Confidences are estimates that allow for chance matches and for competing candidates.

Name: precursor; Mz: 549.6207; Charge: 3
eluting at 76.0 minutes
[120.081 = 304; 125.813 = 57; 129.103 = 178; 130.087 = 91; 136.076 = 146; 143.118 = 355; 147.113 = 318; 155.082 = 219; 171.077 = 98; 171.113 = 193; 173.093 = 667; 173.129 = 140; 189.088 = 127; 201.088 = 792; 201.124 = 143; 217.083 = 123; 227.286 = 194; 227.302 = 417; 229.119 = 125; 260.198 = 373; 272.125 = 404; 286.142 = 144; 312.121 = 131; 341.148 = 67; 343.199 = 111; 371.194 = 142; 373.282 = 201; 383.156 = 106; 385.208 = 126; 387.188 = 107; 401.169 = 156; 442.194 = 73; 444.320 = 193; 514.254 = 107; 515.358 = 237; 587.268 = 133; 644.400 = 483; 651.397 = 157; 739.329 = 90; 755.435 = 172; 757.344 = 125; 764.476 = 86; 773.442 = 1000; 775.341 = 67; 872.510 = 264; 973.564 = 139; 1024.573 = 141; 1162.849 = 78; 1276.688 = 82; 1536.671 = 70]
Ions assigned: 773.442 is y7; 201.088 is b2; 173.093 is a2; 644.400 is y6; 272.125 is b3; 260.198 is y2; 143.118 is internal AV-CO; 147.113 is y1; 872.510 is y8; 515.358 is y5; 373.282 is y3; 444.320 is y4; 171.113 is internal AV; 129.103 is y1-H2O; 755.435 is y7-H2O; 401.169 is internal EEAA; 286.142 is internal AVD; 201.124 is internal TV; 371.194 is b4; 173.129 is internal TV-CO; 973.564 is y9; 587.268 is b6; 189.088 is internal TS; 385.208 is internal EAAI; 229.119 is internal VE; 757.344 is b8-H2O; 217.083 is internal DT; 343.199 is a4; 387.188 is internal AVDT; 171.077 is internal TS-H2O; 130.087 is y1-NH3
Leading candidate: AEAVDTSTVEEAAILK
Assignment confidence: 0.99
Precursor mass error: -0.5 ppm; Matched intensity: 75%; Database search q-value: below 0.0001; Observed mass: 1645.840 Da

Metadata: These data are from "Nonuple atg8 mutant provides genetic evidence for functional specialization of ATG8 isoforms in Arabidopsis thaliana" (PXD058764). The analysed material came from Arabidopsis thaliana. Recorded for this sample: strain: Col-0; material: seedlings, 7-day-old; extract: streptavidin pull-down of biotinylated proteins, on-bead trypsin digest. The peptides come from proteins digested with trypsin. Measured on Orbitrap Exploris 480 (HCD).